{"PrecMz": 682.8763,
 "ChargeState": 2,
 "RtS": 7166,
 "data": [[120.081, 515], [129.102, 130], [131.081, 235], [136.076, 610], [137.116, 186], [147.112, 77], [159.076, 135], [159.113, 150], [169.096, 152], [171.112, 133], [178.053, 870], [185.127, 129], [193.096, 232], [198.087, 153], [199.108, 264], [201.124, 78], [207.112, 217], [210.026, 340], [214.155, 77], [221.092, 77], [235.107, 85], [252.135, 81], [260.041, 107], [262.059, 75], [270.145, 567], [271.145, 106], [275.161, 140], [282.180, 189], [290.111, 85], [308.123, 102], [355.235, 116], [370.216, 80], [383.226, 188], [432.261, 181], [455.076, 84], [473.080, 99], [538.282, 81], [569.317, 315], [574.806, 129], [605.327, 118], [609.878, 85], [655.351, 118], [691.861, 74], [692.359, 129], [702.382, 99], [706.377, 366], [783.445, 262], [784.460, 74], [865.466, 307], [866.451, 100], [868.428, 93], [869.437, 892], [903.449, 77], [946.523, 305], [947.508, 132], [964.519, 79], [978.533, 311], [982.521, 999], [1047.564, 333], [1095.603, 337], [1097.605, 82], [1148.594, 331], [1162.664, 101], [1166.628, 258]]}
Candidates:
- TPAILYTYSGLR(+10) 0.99
Precursor error: +0.4 ppm; Matched intensity: 40%; Backbone bonds with an ion: 8 of 11; Taxon: Homo sapiens; Neutral mass: 1363.738 Da
Fragment ions: imm Y (136.076); a2 (171.112); y1 (185.127); b2 (199.108); b3-H2O (252.135); b3 (270.145); internal PAI (282.180); internal YSG-H2O (290.111); internal YSG (308.123); y3 (355.235); b4 (383.226); y5 (605.327); y6 (706.377); y7 (869.437); y8-H2O (964.519); y8 (982.521); y9 (1095.603); y10 (1166.628)

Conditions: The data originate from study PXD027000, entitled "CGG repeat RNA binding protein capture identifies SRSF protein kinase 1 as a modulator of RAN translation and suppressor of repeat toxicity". Species sampled: Homo sapiens. The sample: strain: HEK293T; material: cells; extract: FLAG pull-down of PP7-tagged RNA. Digestion: trypsin. MS instrument: Orbitrap Fusion | fragmentation: HCD.